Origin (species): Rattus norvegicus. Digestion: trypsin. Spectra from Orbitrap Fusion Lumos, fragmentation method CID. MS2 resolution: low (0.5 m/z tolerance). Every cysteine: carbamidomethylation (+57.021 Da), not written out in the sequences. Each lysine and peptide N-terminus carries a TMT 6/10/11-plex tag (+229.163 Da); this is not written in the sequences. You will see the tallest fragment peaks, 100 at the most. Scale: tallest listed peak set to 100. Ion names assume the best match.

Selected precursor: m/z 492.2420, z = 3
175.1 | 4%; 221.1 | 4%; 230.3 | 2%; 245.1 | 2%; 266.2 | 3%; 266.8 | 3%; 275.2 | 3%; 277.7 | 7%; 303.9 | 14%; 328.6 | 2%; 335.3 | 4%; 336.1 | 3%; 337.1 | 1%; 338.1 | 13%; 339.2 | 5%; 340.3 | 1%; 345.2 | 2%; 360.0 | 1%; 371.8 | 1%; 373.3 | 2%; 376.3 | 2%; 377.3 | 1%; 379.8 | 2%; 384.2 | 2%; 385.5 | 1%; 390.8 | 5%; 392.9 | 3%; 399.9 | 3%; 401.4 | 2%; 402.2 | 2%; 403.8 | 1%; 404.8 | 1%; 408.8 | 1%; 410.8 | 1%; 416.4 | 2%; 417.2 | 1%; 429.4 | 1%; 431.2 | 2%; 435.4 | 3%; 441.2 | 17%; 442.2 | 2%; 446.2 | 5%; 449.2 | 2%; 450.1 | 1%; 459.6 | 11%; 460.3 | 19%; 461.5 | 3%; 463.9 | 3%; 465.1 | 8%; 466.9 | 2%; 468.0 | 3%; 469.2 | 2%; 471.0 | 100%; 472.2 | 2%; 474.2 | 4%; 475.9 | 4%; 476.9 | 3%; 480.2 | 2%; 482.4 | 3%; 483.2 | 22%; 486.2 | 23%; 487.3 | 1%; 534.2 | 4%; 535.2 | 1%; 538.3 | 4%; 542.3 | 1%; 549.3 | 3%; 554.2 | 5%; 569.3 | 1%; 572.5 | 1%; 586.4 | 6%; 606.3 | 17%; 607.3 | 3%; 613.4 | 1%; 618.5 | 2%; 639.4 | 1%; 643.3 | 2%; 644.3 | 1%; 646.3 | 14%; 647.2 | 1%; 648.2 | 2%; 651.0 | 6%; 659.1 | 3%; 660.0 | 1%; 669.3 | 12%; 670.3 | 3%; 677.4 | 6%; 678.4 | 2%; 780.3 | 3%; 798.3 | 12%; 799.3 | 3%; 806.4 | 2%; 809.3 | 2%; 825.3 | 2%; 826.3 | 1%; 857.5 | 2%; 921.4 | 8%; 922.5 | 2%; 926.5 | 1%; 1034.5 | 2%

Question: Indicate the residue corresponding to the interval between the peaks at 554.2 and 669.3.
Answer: Observed 115.1, residue mass 115.0, matched to aspartate (D).

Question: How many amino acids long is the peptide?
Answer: It contains 11 residues.

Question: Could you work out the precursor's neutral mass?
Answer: 1473.704 Da. Working: subtract the proton mass 1.00728 from the m/z, then multiply by 3.

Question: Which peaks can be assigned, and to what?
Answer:
ion	m/z
y1+ +R	175.1
y3+ +HE	441.2
y3++	221.1
y4+ +I	554.2
y4++	277.7
y5+ +D	669.3
y5++	335.3
y6+ +E	798.3
y6++	399.9
y7++ +A	435.4
y8++ +G	463.9
b3+ +ATM[Oxidation]	549.3
b4+ +G	606.3
b5+ +A	677.4
b6+ +E	806.4
b7+ +D	921.4
b8+ +I	1034.5
b9++ +H	586.4
y6-H2O+	780.3
prec-H2O+++	486.2
y3+ isotope	442.2
b4+ isotope	607.3
y5+ isotope	670.3
b5+ isotope	678.4
y6+ isotope	799.3
b7+ isotope	922.5

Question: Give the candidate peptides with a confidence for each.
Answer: ATM[Oxidation]GAEDIHER
Match confidence: near certain
Alternatives: none

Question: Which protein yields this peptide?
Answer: Solute carrier organic anion transporter family member 2B1 (Slco2b1, Q9JHI3), residues 8 to 18.